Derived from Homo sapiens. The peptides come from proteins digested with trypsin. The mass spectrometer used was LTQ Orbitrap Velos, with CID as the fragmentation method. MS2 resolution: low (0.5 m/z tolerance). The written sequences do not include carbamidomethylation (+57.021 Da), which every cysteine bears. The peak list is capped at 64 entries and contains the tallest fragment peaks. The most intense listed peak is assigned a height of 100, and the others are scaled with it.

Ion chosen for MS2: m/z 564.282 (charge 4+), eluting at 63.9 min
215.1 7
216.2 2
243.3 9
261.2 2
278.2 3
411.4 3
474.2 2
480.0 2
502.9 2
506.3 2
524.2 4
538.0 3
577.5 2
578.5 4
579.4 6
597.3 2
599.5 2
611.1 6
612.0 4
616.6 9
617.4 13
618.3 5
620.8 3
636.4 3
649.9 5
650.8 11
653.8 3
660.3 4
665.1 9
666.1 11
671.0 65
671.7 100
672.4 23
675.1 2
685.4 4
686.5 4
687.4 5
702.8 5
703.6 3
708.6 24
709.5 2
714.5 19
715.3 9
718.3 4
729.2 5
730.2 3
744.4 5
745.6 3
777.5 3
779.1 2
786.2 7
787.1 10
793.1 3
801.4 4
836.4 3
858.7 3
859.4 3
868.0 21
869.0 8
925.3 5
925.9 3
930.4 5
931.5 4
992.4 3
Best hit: LEYNYNSHNVYIM[Oxidation]ADK[Label:2H(4)]QK[Label:2H(4)]
Estimated probability: 0.99
Next best: none
Calculated monoisotopic mass: 2253.0976 Da | Bond coverage: 7 of 17 | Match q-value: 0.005 | Taxon: Aequorea victoria
Peak identities:
y16(3+)	671.7
y17-H2O(3+)	708.6
y14(2+)	868.0
y17(3+)	714.5
y10(2+)	617.4
b5-H2O	665.1
b2	243.3
a2	215.1
y6	744.4
y3	411.4
y6+i	745.6
y5	597.3